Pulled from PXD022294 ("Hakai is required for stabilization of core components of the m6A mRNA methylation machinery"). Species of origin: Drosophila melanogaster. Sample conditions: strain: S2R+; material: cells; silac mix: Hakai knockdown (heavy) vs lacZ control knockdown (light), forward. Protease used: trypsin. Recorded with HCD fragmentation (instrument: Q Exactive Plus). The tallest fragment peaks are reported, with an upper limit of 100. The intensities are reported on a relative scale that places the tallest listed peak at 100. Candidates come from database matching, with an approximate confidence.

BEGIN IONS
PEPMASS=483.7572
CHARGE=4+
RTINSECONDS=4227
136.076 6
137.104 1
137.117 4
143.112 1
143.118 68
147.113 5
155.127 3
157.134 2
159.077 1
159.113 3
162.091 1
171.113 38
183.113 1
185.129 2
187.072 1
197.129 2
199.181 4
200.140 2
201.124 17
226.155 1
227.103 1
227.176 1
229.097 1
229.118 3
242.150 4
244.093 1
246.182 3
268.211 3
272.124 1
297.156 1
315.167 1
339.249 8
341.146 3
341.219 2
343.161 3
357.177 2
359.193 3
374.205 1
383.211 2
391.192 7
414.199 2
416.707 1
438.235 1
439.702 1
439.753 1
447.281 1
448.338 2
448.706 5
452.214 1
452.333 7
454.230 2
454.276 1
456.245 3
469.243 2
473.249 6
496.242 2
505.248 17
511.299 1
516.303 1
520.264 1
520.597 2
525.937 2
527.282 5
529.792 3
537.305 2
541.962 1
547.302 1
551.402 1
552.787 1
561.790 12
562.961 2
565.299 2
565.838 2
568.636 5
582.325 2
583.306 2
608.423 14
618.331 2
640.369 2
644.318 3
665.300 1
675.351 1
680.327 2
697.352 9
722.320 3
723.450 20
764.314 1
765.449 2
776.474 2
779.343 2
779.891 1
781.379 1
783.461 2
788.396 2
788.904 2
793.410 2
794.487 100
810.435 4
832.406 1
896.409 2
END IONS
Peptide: DLKPENLLLDHNM[Oxidation]HVK
P(correct): 99%
Modified residues: oxidation on M13
Elemental formula: C84H138N24O26S
Theoretical neutral mass: 1930.9935 Da
Mass error: +3.2 ppm
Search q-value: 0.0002
From protein: non-specific serine/threonine protein kinase (AMPKalpha, Q5U118)
Protein's organism: Drosophila melanogaster
Peak identities:
147.11  y1
201.12  a2
229.12  b2
246.18  y2
341.15  int(PEN)
341.22  int(NLL)
357.18  int(ENL)
359.19  y6-CH4SO^2
391.19  y6^2
416.71  y7-CH4SO^2
439.70  y7-H2O^2
448.71  y7^2
454.23  int(PENL)
469.24  int(KPEN)
473.25  y8-CH4SO^2
496.24  y8-H2O^2
505.25  y8^2
525.94  y13^3
529.79  y9-CH4SO^2
552.79  y9-H2O^2
561.79  y9^2
565.30  b5-H2O
568.64  y14^3
583.31  b5
618.33  y10^2
644.32  y5
675.35  y11^2
680.33  b6-NH3
697.35  b6
779.89  y13-NH3^2
781.38  y6
788.40  y13^2
788.90  y13^2+i
793.41  b7-NH3
810.44  b7
832.41  y7-CH4SO
896.41  y7